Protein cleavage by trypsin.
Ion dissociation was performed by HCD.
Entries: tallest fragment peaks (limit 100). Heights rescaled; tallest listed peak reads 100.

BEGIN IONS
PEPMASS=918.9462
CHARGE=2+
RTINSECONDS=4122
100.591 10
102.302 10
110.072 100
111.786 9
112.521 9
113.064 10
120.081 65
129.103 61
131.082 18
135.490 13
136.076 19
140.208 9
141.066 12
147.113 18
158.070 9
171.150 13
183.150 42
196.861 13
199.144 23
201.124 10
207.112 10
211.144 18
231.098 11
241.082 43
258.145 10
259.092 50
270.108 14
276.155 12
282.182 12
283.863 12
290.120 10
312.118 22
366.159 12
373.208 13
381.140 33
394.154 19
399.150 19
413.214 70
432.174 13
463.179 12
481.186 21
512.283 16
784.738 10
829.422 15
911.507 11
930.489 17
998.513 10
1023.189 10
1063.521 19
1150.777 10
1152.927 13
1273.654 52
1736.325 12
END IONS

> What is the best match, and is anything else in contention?
EEASFPIAYSMVVHEK 0.99

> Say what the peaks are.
{"147.113": "y1", "276.155": "y2", "413.214": "y3", "512.283": "y4", "829.422": "y7", "1063.521": "y9", "1273.654": "y11", "259.092": "b2", "129.103": "y1-18", "258.145": "y2-18", "241.082": "b2-18", "312.118": "b3-18", "399.150": "b4-18", "231.098": "a2", "171.150": "VV-28 internal", "183.150": "PI-28 internal", "199.144": "VV internal", "211.144": "PI internal", "282.182": "PIA internal", "110.072": "Imm-H", "120.081": "Imm-F", "136.076": "Imm-Y"}

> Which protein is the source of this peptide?
Beta-1,3-galactosyl-O-glycosyl-glycoprotein beta-1,6-N-acetylglucosaminyltransferase 3 (Gcnt3, Q5JCT0), residues 127 to 142.

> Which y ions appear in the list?
y1, y2, y3, y4, y7, y9 and y11.